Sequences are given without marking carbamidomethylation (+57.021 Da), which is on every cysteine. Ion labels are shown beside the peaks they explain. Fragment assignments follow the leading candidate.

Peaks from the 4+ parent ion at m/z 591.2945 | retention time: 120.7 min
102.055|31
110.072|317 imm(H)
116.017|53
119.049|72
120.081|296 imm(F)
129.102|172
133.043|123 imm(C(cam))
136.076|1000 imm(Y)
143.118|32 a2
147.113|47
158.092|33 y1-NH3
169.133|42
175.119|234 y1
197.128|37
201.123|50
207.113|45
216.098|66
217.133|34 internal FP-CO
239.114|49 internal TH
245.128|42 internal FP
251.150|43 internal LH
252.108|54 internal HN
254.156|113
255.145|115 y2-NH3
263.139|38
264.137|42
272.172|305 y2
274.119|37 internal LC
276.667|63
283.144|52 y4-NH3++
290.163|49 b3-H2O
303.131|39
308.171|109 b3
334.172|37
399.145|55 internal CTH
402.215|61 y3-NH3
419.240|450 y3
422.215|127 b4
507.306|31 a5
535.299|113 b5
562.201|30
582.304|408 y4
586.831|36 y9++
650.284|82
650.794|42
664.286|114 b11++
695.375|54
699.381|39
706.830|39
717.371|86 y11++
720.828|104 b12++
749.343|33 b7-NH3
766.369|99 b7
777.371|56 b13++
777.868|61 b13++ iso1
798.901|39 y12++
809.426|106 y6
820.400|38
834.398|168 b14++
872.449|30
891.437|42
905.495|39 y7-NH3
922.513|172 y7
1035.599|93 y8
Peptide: GLHNLCAYCTHILNLYFPR 0.99
PTMs: only the fixed ones; Chemical formula: C107H160N30O27S2; Calculated monoisotopic mass: 2361.1511 Da; Matched intensity: 80%; Cleavages seen: 14 of 18; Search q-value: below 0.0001; From protein: Metaxin-1 (Mtx1, P47802); Protein positions: 226-244; Taxon: Mus musculus; Stretches of unproven order: G1-H3, C6-A7, C9-T10

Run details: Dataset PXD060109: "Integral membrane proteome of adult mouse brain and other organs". Sample species: Mus musculus. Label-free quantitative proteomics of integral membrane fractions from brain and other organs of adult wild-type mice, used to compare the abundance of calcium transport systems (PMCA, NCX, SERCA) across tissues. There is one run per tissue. Protein digestion was performed with trypsin.